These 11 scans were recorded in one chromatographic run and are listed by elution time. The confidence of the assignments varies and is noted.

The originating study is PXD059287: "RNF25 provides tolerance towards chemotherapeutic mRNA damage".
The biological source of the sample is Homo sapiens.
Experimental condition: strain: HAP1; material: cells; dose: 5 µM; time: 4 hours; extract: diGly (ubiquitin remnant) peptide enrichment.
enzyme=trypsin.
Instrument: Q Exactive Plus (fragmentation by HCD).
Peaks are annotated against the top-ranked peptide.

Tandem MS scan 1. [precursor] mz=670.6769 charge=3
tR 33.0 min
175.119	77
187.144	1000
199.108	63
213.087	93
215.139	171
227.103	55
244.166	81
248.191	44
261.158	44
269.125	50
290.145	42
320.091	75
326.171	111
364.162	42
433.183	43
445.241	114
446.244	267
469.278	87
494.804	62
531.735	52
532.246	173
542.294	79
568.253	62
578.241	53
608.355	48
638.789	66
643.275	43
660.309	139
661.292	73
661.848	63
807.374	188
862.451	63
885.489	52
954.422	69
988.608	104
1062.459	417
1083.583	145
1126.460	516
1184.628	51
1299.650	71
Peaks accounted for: 244.17: y2, 269.13: b3-H2O, 469.28: y4, 542.29: y9^2+, 862.45: y15^2+, 885.49: y7, 1083.58: y9, 1184.63: y10, 1299.65: y11
ID: ASQPDLVDTPTSSK[GG]PQPK
Estimated probability: 0.90
Monoisotopic mass: 2009.0065 Da; Bonds covered: 7 of 17; Protein match: Proliferation marker protein Ki-67 (MKI67, P46013); Position in protein: 1739-1756
Further peaks fit a co-eluting peptide: TIGDM[Oxidation]FQNQDR (2+, m/z 670.80): 175.12: y1, 215.14: b2, 290.15: y2, 532.25: y4, 660.31: y5, 807.37: y6, 1126.46: y9

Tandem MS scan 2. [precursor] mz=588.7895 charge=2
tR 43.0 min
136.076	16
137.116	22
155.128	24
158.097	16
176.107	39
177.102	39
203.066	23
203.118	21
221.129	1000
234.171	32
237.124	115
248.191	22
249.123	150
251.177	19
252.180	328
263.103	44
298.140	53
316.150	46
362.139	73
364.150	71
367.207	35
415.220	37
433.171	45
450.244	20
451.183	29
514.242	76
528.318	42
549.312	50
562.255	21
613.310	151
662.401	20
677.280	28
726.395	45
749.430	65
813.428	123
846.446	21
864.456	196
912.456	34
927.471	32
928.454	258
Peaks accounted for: 136.08: Y immonium, 237.12: a2, 528.32: y5, 912.46: y8
ID: TYGC[+125.0477]VPVANK
Estimated probability: 0.60

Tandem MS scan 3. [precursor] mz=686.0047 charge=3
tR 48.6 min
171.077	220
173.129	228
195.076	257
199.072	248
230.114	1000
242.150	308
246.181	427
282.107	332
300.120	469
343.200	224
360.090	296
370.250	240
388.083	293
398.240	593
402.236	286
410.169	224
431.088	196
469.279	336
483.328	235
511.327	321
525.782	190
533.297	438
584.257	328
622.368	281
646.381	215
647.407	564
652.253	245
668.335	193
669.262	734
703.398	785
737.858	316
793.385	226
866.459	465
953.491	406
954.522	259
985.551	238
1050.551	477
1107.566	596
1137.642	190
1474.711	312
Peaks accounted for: 199.07: b2-H2O, 246.18: y2, 300.12: b3-H2O, 343.20: y7-H2O^2+, 525.78: y10^2+, 533.30: y5, 646.38: y6, 703.40: y7, 866.46: y8, 953.49: y9, 1050.55: y10, 1107.57: y11
ID: [Acetyl]-SSTQFNK[GG]GPSYGLSAEVK
Estimated probability: 0.90
Monoisotopic mass: 2054.9909 Da; Bonds covered: 8 of 17; Protein match: Calponin-2 (CNN2, Q99439); Position in protein: 2-19

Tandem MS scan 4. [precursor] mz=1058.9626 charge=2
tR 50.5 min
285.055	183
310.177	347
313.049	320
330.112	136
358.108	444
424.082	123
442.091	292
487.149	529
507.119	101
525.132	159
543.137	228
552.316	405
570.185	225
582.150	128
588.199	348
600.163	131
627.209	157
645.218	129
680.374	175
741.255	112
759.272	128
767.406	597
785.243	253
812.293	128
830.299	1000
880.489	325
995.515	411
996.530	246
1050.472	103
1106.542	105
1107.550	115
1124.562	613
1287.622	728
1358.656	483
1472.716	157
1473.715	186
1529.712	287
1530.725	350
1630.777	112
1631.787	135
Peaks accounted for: 310.18: y2, 330.11: a2, 358.11: b2, 487.15: b3, 552.32: y3, 570.19: b4-H2O, 588.20: b4, 627.21: b5-H2O, 645.22: b5, 680.37: y4, 741.26: b6-H2O, 759.27: b6, 767.41: y5, 812.29: b7-H2O, 830.30: b7, 880.49: y6, 995.52: y7, 1106.54: y8-H2O, 1107.55: y8-H2O 13C, 1124.56: y8, 1287.62: y9, 1358.66: y10, 1472.72: y11, 1473.72: y11 13C, 1529.71: y12, 1530.73: y12 13C, 1630.78: y13, 1631.79: y13 13C
ID: C[+125.0477]EETGNAYEDLSQK[+114.0429]YK
Estimated probability: 0.90
Protein match: Centromere protein F (CENPF, P49454); Position in protein: 1029-1044

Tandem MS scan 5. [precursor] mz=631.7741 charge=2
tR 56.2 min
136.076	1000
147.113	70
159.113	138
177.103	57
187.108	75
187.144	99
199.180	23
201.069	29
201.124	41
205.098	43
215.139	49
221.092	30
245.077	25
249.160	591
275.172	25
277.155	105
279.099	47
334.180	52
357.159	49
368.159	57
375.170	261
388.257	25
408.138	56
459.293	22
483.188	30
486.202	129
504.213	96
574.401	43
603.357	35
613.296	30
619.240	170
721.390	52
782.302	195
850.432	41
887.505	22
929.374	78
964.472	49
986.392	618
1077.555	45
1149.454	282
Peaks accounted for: 136.08: Y immonium, 147.11: y1, 177.10: GF-CO internal, 205.10: GF internal, 221.09: YG internal, 245.08: DE internal, 249.16: a2, 277.16: b2, 279.10: YD internal, 334.18: b3, 357.16: y2-H2O, 368.16: YGF internal, 375.17: y2, 408.14: YDE internal, 483.19: GFYD internal, 486.20: y3-H2O, 504.21: y3, 619.24: y4, 782.30: y5, 929.37: y6, 986.39: y7, 1149.45: y8
ID: IYGFYDEC[+125.0477]K
Estimated probability: 0.90

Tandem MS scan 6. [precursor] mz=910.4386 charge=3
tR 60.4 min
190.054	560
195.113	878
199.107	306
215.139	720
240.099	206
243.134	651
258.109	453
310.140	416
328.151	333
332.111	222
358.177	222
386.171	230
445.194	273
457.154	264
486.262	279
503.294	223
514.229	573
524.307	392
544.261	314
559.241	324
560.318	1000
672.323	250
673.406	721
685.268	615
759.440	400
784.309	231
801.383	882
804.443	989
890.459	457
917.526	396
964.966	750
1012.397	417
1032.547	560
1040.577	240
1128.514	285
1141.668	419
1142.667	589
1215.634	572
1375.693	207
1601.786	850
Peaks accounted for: 199.11: PT internal, 215.14: a2, 240.10: QE-H2O internal, 243.13: b2, 258.11: QE internal, 310.14: EPT-H2O internal, 328.15: EPT internal, 332.11: ESD internal, 445.19: b4, 457.15: PEDD internal, 486.26: y3-NH3, 503.29: y3, 544.26: b5, 560.32: y4, 672.32: b6, 673.41: y5, 685.27: PEDDLD internal, 804.44: y6, 917.53: y7, 964.97: y16^2+, 1032.55: y8, 1128.51: b10, 1375.69: y11, 1601.79: y13
ID: IESDVQEPTEPEDDLDIMLGNK[GG]K
Estimated probability: 0.99
Monoisotopic mass: 2728.2749 Da; Bonds covered: 13 of 22; Protein match: Eukaryotic translation initiation factor 2 subunit 2 (EIF2S2, P20042); Position in protein: 103-125

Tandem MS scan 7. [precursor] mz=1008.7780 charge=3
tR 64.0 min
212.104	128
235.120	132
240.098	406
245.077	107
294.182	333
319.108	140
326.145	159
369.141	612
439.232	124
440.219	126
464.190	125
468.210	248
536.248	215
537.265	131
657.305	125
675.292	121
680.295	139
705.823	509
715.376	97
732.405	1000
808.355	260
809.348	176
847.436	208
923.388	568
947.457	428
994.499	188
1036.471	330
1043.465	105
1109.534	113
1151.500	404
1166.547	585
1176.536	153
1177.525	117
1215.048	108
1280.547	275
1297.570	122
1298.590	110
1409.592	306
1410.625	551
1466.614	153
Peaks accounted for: 212.10: a2, 235.12: PH internal, 240.10: b2, 294.18: y2, 369.14: b3, 464.19: DPHN internal, 468.21: b4, 537.27: y5, 657.31: b10^2+, 675.29: K[GG]MWD internal, 680.30: b6-H2O, 705.82: y13^2+, 923.39: b8-NH3, 947.46: y9, 1176.54: y11, 1410.63: y13
ID: [Gln->pyro-Glu]-QQEVETELK[GG]MWDPHNDPNAQGDAFK
Estimated probability: 0.90
Monoisotopic mass: 3023.3356 Da; Bonds covered: 9 of 24; Protein match: U1 small nuclear ribonucleoprotein 70 kDa (SNRNP70, P08621); Position in protein: 79-103
Further peaks fit a co-eluting peptide: TRYDSGQDLDEEGM[Oxidation]NMGDFDPNNIFK (3+, m/z 1008.76): 536.25: b4, 732.41: y6, 808.36: b7, 847.44: y7, 994.50: y8, 1036.47: b9, 1109.53: y9, 1151.50: b10, 1166.55: y10, 1280.55: b11

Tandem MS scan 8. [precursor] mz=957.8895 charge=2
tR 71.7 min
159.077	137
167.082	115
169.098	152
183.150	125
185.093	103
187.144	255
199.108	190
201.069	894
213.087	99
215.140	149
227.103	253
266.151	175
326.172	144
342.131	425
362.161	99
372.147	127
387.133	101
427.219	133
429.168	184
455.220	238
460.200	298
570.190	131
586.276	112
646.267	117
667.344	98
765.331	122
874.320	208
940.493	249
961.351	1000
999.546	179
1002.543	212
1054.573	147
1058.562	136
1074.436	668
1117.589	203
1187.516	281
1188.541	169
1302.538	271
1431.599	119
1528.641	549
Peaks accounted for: 159.08: b2, 199.11: PE-CO internal, 227.10: PE internal, 342.13: PED internal, 387.13: b3, 460.20: y3, 570.19: C[+125.0477]PED internal, 646.27: y5, 874.32: y6, 961.35: y7, 1074.44: y8, 1187.52: y9, 1302.54: y10, 1431.60: y11, 1528.64: y12
ID: TGC[+125.0477]PEDLISC[+125.0477]ADC[+125.0477]GR
Estimated probability: 0.90
Protein match: Zinc finger protein neuro-d4 (DPF1, Q92782); Position in protein: 284-298

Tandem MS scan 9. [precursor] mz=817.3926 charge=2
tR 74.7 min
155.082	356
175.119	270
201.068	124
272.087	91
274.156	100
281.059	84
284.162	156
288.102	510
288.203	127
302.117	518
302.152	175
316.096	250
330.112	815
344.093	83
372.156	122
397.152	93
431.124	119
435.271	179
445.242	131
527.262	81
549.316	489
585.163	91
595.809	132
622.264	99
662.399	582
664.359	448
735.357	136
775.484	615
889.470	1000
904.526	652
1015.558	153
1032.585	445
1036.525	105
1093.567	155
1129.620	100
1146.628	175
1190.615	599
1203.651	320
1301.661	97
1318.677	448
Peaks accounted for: 175.12: y1, 288.10: a2, 288.20: y2, 316.10: b2, 344.09: C[+125.0477]D internal, 431.12: b3, 435.27: y3, 549.32: y4, 585.16: b5-NH3, 662.40: y5, 775.48: y6, 904.53: y7, 1015.56: y8-NH3, 1032.59: y8, 1146.63: y9, 1203.65: y10, 1301.66: y11-NH3, 1318.68: y11
ID: SC[+125.0477]DGNQELLNFLR
Estimated probability: 0.90
Protein match: Tyrosine-protein kinase BAZ1B (BAZ1B, Q9UIG0); Position in protein: 1044-1056

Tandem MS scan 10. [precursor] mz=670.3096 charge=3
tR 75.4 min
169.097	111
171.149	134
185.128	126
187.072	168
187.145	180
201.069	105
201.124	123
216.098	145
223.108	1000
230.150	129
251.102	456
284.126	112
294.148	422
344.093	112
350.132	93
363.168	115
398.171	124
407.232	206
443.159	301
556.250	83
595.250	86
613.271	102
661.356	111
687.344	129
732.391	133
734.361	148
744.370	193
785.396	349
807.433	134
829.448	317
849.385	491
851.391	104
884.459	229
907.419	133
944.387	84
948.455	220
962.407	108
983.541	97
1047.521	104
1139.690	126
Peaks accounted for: 187.07: GE internal, 216.10: SQ internal, 223.11: a2, 230.15: y2-CH4SO, 251.10: b2, 294.15: y2, 344.09: DC[+125.0477] internal, 350.13: YGE internal, 363.17: FSQ internal, 398.17: b3, 407.23: y3, 443.16: VDC[+125.0477] internal, 595.25: b5-H2O, 734.36: y5, 849.39: y6, 884.46: y7-CH4SO, 944.39: b8-H2O, 948.46: y7, 1047.52: y8
ID: SYFSQYGEVVDC[+125.0477]VIM[+15.9949]K
Estimated probability: 0.90
Protein match: DAZ-associated protein 1 (DAZAP1, Q96EP5); Position in protein: 28-43

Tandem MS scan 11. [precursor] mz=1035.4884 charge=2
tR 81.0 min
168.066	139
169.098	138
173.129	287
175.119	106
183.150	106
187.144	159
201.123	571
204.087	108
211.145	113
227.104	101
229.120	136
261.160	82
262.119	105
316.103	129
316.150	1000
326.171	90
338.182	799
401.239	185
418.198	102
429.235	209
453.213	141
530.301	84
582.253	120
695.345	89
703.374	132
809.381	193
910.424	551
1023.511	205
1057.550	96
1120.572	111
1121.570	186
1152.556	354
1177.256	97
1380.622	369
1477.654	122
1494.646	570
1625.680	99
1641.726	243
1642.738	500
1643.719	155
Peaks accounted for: 173.13: a2, 175.12: y1, 201.12: b2, 229.12: LD internal, 261.16: LF internal, 262.12: FN internal, 316.15: b3, 338.18: y2, 401.24: a4, 429.24: b4, 453.21: y3, 582.25: y4, 695.35: y5, 809.38: y6, 910.42: y7, 1023.51: y8, 1152.56: y9, 1380.62: y10, 1494.65: y11, 1641.73: y12
ID: SLDLFNC[+125.0477]EITNLEDYR
Estimated probability: 0.90
Protein match: Acidic leucine-rich nuclear phosphoprotein 32 family member E (ANP32E, Q9BTT0); Position in protein: 117-132